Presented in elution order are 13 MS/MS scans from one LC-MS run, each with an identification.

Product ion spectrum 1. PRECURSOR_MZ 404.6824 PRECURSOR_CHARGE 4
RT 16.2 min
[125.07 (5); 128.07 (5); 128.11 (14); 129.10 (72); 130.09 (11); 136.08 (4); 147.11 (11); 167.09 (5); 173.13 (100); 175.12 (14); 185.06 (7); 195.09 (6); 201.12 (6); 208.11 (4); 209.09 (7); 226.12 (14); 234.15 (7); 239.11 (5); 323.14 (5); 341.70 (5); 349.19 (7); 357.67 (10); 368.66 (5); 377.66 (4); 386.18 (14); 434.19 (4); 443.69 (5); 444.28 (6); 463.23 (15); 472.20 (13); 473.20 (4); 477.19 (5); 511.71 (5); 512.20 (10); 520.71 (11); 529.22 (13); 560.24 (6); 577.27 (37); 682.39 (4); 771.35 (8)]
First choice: SIDDKNGDGHNNSSR (very strong)
Interpreted peaks:
int. GH-CO: 167.09
a2: 173.13
y1: 175.12
int. GH: 195.09
b2: 201.12
y3: 349.19
y6(2+): 357.67
y7-NH3(2+): 377.66
y7(2+): 386.18
y12(3+): 434.19
y8(2+): 443.69
y4: 463.23
y9(2+): 472.20
int. DDKN: 473.20
y10-NH3(2+): 520.71
y10(2+): 529.22
y5-NH3: 560.24
y5: 577.27
y7: 771.35

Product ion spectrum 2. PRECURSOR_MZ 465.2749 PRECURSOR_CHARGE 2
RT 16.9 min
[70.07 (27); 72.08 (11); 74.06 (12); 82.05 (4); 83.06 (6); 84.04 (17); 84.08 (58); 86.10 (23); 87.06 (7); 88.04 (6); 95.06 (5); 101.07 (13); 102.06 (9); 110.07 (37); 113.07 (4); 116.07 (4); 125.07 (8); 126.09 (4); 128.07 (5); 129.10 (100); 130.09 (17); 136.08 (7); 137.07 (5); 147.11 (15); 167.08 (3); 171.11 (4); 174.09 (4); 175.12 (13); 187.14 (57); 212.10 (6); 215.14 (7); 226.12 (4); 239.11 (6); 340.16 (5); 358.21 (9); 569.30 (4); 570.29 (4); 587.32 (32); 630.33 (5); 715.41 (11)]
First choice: TIKPNQTK (strong)
Interpreted peaks:
immonium P: 70.07
a1: 74.06
immonium Q-NH3: 84.04
immonium K-NH3: 84.08
immonium L/I: 86.10
immonium N: 87.06
immonium Q: 101.07
y1-H2O: 129.10
y1-NH3: 130.09
y1: 147.11
a2: 187.14
b2: 215.14
int. PNQ: 340.16
y6(2+): 358.21
y5-H2O: 569.30
y5-NH3: 570.29
y5: 587.32
y6: 715.41

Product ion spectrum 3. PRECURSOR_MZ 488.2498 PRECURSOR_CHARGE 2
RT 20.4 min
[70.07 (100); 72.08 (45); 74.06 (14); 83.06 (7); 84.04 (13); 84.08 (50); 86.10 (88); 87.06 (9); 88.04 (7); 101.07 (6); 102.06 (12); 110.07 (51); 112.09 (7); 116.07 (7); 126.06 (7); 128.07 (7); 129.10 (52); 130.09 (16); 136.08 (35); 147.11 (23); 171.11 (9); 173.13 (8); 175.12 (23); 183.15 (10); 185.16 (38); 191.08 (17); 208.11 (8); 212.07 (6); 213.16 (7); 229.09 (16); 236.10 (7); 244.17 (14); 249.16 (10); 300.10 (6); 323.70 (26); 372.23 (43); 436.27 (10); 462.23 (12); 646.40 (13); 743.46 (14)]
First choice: NNVVSPAM[Oxidation]K (strong)
Interpreted peaks:
immonium P: 70.07
immonium V: 72.08
immonium K-NH3: 84.08
a1: 87.06
y1-H2O: 129.10
y1-NH3: 130.09
y1: 147.11
b2-NH3: 212.07
b2: 229.09
y4: 462.23

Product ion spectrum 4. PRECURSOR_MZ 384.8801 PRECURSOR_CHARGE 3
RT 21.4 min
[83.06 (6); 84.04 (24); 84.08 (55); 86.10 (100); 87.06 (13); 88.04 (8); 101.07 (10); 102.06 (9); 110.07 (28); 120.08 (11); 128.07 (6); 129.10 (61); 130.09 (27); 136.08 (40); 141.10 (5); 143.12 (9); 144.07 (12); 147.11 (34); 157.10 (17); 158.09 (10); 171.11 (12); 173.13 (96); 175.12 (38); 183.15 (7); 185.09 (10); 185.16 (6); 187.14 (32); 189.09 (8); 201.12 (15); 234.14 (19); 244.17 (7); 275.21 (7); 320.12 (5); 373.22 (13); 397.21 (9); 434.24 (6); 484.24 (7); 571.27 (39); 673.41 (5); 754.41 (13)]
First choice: SPTLSQTYKK (strong)
Interpreted peaks:
immonium Q-NH3: 84.04
immonium K-NH3: 84.08
immonium L/I: 86.10
immonium Q: 101.07
y1-H2O: 129.10
y1-NH3: 130.09
immonium Y: 136.08
y1: 147.11
a2: 157.10
b2: 185.09
y2: 275.21
y6: 754.41

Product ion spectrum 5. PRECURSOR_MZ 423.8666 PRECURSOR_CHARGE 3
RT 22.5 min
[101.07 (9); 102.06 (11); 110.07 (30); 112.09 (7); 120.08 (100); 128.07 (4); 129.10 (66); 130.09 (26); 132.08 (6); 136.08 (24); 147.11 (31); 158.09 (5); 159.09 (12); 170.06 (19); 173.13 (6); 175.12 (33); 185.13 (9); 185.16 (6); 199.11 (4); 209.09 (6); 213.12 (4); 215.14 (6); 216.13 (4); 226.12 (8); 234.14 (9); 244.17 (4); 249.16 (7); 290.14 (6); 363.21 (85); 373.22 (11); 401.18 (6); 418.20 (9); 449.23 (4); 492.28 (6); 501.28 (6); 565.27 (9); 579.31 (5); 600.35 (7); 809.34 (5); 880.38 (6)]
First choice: FNKAEDFQDR (very strong)
Interpreted peaks:
immonium Q: 101.07
immonium E: 102.06
immonium R-NH3: 112.09
immonium F: 120.08
y1-NH3: 158.09
y1: 175.12
y2: 290.14
y3-NH3: 401.18
y3: 418.20
y4: 565.27
y6: 809.34
y7: 880.38

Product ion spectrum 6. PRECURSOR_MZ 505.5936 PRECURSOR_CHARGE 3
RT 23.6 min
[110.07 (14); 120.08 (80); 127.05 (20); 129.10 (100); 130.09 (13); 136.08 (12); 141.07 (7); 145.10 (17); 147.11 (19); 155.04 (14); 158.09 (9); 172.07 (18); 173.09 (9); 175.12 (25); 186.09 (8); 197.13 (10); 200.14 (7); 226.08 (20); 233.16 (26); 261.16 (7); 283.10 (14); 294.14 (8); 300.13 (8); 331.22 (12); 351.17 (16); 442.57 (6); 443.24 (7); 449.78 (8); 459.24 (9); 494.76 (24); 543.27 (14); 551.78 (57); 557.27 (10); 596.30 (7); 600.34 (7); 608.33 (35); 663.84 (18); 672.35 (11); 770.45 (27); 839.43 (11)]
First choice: GNQLNANTELERR (very strong)
Interpreted peaks:
b2-NH3: 155.04
y1-NH3: 158.09
b2: 172.07
y1: 175.12
b3-NH3: 283.10
b3: 300.13
y2: 331.22
y3-NH3: 443.24
y7(2+): 459.24
y8(2+): 494.76
y9-NH3(2+): 543.27
y9(2+): 551.78
y10(2+): 608.33
y11-NH3(2+): 663.84
y11(2+): 672.35

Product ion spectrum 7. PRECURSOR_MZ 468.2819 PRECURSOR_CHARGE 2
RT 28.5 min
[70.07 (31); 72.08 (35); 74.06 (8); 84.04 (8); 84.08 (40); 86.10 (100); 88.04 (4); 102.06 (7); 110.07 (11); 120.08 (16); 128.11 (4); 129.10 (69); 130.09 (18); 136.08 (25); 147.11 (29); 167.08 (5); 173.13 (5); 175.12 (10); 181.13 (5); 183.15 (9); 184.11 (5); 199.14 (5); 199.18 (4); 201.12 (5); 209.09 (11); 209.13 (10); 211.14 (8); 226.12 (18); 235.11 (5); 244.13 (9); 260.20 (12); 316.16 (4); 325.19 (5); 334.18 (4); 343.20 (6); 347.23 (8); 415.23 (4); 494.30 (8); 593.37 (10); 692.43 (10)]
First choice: DKVVFSIK (very strong)
Interpreted peaks:
immonium V: 72.08
immonium K-NH3: 84.08
immonium L/I: 86.10
a1: 88.04
immonium F: 120.08
y1-H2O: 129.10
y1-NH3: 130.09
y1: 147.11
int. SI-CO: 173.13
int. VV: 199.14
int. SI: 201.12
b2-H2O: 226.12
int. FS: 235.11
b2: 244.13
y2: 260.20
int. VFS-H2O: 316.16
b3-H2O: 325.19
int. VFS: 334.18
b3: 343.20
y3: 347.23
y4: 494.30
y5: 593.37
y6: 692.43

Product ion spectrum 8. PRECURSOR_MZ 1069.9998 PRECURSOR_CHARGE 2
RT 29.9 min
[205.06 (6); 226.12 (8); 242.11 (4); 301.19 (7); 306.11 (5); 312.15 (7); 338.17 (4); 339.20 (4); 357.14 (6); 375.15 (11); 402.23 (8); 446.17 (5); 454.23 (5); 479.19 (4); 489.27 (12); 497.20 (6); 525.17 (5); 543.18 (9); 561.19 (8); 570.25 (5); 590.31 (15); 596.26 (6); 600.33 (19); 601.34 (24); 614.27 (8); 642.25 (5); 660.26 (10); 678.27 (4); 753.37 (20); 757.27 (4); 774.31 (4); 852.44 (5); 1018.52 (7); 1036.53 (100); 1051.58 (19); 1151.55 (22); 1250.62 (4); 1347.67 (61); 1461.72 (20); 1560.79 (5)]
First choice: GM[Oxidation]TGTDVNPVDPSVYTSTGPK (very strong)
Interpreted peaks:
b2: 205.06
b3-CH4SO: 242.11
y3: 301.19
b3: 306.11
int. PVD: 312.15
int. TGTD: 375.15
y4: 402.23
b5-H2O: 446.17
y5: 489.27
b6-H2O: 561.19
y6: 590.31
b7-CH4SO: 614.27
b7-H2O: 660.26
b7: 678.27
y7: 753.37
b8-H2O: 774.31
y8: 852.44
y10-H2O: 1018.52
y10: 1036.53
y11: 1151.55
y12: 1250.62
y13: 1347.67
y14: 1461.72
y15: 1560.79

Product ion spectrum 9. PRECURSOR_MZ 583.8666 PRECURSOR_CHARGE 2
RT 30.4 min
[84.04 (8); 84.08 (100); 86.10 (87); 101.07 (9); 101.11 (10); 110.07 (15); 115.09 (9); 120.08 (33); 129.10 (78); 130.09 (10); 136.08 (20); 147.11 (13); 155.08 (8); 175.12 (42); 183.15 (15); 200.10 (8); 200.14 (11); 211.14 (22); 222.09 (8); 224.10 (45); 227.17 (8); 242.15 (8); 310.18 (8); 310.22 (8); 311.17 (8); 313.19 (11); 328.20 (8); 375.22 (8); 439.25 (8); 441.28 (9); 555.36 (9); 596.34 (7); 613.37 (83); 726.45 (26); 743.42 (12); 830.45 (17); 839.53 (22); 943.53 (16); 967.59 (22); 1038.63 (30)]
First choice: KAQLIPLVER (very strong)
Interpreted peaks:
immonium E-H2O: 84.04
immonium K-NH3: 84.08
immonium L/I: 86.10
immonium Q: 101.07
a1: 101.11
y1: 175.12
int. IP-CO: 183.15
int. AQ: 200.10
b2: 200.14
int. IP: 211.14
int. LI: 227.17
int. QL: 242.15
b3-NH3: 311.17
int. AQL: 313.19
b3: 328.20
int. PLVE: 439.25
b4: 441.28
y5-NH3: 596.34
y5: 613.37
y6: 726.45
y7: 839.53
y8: 967.59
y9: 1038.63

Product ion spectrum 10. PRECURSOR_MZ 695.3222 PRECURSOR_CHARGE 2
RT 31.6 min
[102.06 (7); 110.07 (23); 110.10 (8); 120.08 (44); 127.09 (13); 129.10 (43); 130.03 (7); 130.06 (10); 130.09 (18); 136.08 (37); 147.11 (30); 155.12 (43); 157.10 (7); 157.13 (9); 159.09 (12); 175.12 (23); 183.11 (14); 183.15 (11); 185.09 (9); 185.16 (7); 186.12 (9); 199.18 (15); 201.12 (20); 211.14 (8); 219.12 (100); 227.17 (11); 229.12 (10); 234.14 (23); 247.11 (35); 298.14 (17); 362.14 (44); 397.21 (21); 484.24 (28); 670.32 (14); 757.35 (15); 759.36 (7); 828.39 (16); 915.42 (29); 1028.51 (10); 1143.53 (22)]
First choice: M[Oxidation]VDLSASWSYSK (very strong)
Interpreted peaks:
y1-H2O: 129.10
y1-NH3: 130.09
immonium Y: 136.08
y1: 147.11
immonium W: 159.09
b2-CH4SO: 183.11
int. LS: 201.12
a2: 219.12
int. DL: 229.12
y2: 234.14
b2: 247.11
b3-CH4SO: 298.14
b3: 362.14
y3: 397.21
y4: 484.24
y5: 670.32
y6: 757.35
y7: 828.39
y8: 915.42
y9: 1028.51
y10: 1143.53

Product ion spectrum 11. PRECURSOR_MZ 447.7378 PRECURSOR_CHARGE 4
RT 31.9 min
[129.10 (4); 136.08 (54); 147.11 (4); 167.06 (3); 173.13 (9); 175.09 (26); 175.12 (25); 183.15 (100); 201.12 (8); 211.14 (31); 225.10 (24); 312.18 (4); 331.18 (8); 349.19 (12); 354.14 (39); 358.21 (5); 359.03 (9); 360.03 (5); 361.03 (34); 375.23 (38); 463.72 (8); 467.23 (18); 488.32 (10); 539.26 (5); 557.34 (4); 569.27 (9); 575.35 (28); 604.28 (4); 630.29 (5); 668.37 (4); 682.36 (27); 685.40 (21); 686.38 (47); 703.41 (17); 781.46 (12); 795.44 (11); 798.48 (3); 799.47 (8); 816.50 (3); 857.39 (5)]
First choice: SHEIYSGTPIQSISLR (very strong)
Interpreted peaks:
immonium Y: 136.08
int. SI-CO: 173.13
y1: 175.12
int. PI-CO: 183.15
int. SI: 201.12
int. PI: 211.14
b2: 225.10
b3: 354.14
y3-NH3: 358.21
y3: 375.23
b4: 467.23
y4: 488.32
y5-H2O: 557.34
y5: 575.35
b5: 630.29
y6-H2O: 685.40
y6-NH3: 686.38
y6: 703.41
y7-H2O: 798.48
y7-NH3: 799.47
y7: 816.50
b8-H2O: 857.39

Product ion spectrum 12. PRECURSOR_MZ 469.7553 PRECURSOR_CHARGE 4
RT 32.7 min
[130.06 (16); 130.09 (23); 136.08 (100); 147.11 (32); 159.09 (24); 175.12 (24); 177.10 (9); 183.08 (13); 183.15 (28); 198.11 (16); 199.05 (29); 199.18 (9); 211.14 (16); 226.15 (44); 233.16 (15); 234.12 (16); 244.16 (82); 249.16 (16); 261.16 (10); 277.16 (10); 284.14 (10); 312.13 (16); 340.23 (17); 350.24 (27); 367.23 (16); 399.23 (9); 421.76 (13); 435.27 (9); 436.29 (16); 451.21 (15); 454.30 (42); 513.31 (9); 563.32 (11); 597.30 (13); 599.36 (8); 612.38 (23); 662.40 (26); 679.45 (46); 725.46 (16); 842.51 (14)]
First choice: NDTEKWFLYPKPLPK (strong)
Interpreted peaks:
y1-NH3: 130.09
immonium Y: 136.08
y1: 147.11
immonium W: 159.09
int. PL-CO: 183.15
int. PL: 211.14
y2-H2O: 226.15
int. FL-CO: 233.16
y2: 244.16
int. FL: 261.16
y6(2+): 340.23
y7(2+): 421.76
y4-H2O: 436.29
y4: 454.30
y6: 679.45
y7: 842.51

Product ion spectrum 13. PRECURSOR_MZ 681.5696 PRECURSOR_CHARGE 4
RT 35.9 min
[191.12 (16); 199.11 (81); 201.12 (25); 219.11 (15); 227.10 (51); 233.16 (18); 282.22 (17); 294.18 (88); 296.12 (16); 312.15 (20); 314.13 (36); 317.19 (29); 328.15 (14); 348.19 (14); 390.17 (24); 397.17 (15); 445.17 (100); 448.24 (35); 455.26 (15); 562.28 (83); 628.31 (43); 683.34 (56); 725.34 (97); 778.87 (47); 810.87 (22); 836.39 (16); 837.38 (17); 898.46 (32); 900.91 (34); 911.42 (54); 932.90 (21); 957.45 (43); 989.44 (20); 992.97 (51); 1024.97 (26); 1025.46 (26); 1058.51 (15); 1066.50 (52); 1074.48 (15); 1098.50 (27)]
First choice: TPESLFALEDM[Oxidation]RDKYWYNMAAR (very strong)
Interpreted peaks:
b2: 199.11
int. PES-H2O: 296.12
int. PES: 314.13
y3: 317.19
b3: 328.15
int. SLF: 348.19
b4-H2O: 397.17
y4: 448.24
y5: 562.28
y6: 725.34
y12-CH4SO(2+): 778.87
y12(2+): 810.87
y14-CH4SO(2+): 900.91
y7: 911.42
y14(2+): 932.90
y15-CH4SO(2+): 957.45
y15(2+): 989.44
y16-CH4SO(2+): 992.97
y16(2+): 1024.97
y17-CH4SO(2+): 1066.50
y8: 1074.48
y17(2+): 1098.50

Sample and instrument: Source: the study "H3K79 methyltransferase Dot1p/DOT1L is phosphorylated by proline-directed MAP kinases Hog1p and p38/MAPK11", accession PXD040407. The sample was taken from Saccharomyces cerevisiae. Experimental condition: material: purified Dot1p protein (gel band). The peptides result from digestion with trypsin. The instrument in this experiment was Q Exactive HF.